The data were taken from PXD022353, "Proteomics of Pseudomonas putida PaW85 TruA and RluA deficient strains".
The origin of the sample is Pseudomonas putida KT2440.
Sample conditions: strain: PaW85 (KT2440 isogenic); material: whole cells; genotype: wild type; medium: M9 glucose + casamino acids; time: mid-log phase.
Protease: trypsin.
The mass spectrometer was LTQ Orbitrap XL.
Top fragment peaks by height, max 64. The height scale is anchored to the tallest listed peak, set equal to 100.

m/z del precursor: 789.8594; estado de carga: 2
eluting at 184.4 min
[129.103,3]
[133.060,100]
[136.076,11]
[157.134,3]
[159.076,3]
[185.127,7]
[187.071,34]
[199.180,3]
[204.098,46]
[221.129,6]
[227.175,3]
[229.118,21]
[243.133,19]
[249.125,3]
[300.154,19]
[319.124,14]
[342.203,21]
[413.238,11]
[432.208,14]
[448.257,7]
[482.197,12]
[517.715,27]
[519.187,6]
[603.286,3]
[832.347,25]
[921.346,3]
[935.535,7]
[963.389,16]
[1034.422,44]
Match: IEAC[Carbamidomethyl]SAEAMALLDAN - 99%
Elemental formula: C64H107N17O25S2; Calculated mass: 1577.7065 Da; Precursor mass error: -1.5 ppm; Share of listed intensity explained: 82%; Bonds covered: 8 of 14; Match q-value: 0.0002; Protein: 2-dehydro-3-deoxy-phosphogluconate aldolase (eda, Q88P29); Protein's organism: Pseudomonas putida; Measured neutral mass: 1577.704 Da
Labelled peaks:
[129.103,3] = unassigned
[133.060,100] = y1
[136.076,11] = unassigned
[157.134,3] = internal AL-CO
[159.076,3] = internal SA
[185.127,7] = internal AL
[187.071,34] = y2-NH3
[199.180,3] = internal LL-CO
[204.098,46] = y2
[221.129,6] = unassigned
[227.175,3] = internal LL
[229.118,21] = internal LD
[243.133,19] = b2
[249.125,3] = unassigned
[300.154,19] = internal LDA
[319.124,14] = y3
[342.203,21] = internal LLD
[413.238,11] = internal ALLD
[432.208,14] = y4
[448.257,7] = unassigned
[482.197,12] = unassigned
[517.715,27] = unassigned
[519.187,6] = unassigned
[603.286,3] = unassigned
[832.347,25] = b8
[921.346,3] = unassigned
[935.535,7] = unassigned
[963.389,16] = b9
[1034.422,44] = b10